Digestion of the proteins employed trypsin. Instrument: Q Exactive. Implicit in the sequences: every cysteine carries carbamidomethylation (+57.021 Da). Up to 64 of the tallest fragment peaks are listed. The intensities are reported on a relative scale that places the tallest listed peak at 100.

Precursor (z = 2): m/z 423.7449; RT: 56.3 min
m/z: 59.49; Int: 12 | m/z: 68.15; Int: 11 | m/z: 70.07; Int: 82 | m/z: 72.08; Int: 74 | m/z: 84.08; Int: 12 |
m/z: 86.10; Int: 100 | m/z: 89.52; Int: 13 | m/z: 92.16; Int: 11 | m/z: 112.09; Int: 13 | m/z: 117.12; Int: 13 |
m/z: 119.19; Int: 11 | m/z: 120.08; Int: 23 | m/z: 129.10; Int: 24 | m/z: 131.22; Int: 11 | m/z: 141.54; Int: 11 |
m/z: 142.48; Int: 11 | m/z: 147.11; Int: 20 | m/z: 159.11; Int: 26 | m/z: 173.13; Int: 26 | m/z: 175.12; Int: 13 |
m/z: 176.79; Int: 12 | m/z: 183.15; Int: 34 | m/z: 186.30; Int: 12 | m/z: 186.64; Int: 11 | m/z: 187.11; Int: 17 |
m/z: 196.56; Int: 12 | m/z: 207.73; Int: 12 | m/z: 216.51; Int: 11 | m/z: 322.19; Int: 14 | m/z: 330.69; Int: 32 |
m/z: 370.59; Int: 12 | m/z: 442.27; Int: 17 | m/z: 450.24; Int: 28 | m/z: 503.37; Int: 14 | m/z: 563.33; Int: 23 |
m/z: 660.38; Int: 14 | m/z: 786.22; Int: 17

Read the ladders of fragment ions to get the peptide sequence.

For the precursor at m/z 423.7449 in charge state 2+, the neutral mass is 845.475 Da.

Reading the y ions from the C-terminus, with water plus a proton (19.018) as the start:
y1 175.12: +156.10 = R
y2 322.19: +147.07 = F
y3 450.24: +128.05 = Q
y4 563.33: +113.09 = L/I
y5 660.38: +97.05 = P
From: last y ion; to: whole peptide (MH+); difference: 186.10 = a gap, perhaps S + V

Result: (186.10 Da)PLQFR, incomplete where a mass is shown. I and L are not distinguished.

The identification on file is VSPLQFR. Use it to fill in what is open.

VS accounts for the 186.10 gap (calc. 186.100).
The peptide's calculated mass is 845.476 Da.

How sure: very strong
Peak labels:
175.12 → y1
322.19 → y2
450.24 → y3
563.33 → y4
660.38 → y5
330.69 → y5^2
187.11 → b2
159.11 → a2
70.07 → immonium P
72.08 → immonium V
86.10 → immonium L/I
112.09 → immonium R-NH3
120.08 → immonium F